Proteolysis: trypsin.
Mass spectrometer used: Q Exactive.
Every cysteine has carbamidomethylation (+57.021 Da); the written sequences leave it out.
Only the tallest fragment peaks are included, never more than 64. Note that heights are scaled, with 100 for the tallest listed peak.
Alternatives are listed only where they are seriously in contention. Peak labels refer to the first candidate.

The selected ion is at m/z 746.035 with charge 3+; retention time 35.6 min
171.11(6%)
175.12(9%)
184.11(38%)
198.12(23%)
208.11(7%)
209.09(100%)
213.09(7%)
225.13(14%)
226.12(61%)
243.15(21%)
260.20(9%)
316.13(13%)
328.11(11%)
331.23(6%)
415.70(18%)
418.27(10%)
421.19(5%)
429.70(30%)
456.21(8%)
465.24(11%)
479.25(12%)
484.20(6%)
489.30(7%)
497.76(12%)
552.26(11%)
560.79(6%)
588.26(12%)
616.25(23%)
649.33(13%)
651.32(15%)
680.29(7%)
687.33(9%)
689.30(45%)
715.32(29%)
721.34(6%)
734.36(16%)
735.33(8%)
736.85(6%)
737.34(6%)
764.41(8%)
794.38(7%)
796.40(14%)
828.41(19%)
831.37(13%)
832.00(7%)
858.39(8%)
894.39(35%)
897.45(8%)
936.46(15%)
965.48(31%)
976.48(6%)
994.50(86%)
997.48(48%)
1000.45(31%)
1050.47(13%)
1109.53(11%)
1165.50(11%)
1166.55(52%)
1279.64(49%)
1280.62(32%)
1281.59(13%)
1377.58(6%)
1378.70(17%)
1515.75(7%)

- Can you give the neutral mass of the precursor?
  Using (m/z − 1.00728) × 3, the mass is 2235.083 Da.

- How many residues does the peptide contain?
  It contains 20 residues.

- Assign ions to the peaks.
  260.20 = y2, 331.23 = y3, 418.27 = y4, 489.30 = y5, 649.33 = y6, 796.40 = y7, 897.45 = y8, 994.50 = y9, 497.76 = y9++, 1109.53 = y10, 1166.55 = y11, 1279.64 = y12, 1378.70 = y13, 1515.75 = y14, 997.48 = y18++, 243.15 = b2, 721.34 = b6, 858.39 = b7, 429.70 = b7++, 794.38 = b14++, 965.48 = y18-CH4SO++, 225.13 = b2-H2O, 226.12 = b2-NH3, 421.19 = b7-NH3++, 171.11 = int(IG), 213.09 = int(DP), 316.13 = int(PAM[+15.9949]), 616.25 = int(PAM[+15.9949]YH), 715.32 = int(PAM[+15.9949]YHV)

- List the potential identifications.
  NKPAM[+15.9949]YHVIGDPTFCASAIK [secure]

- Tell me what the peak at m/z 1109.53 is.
  That's y10 at m/z 1109.53, in other words the last 10 residues (DPTFCASAIK), charge 1+.

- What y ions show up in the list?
  y2, y3, y4, y5, y6, y7, y8, y9, y10, y11, y12, y13, y14 and y18.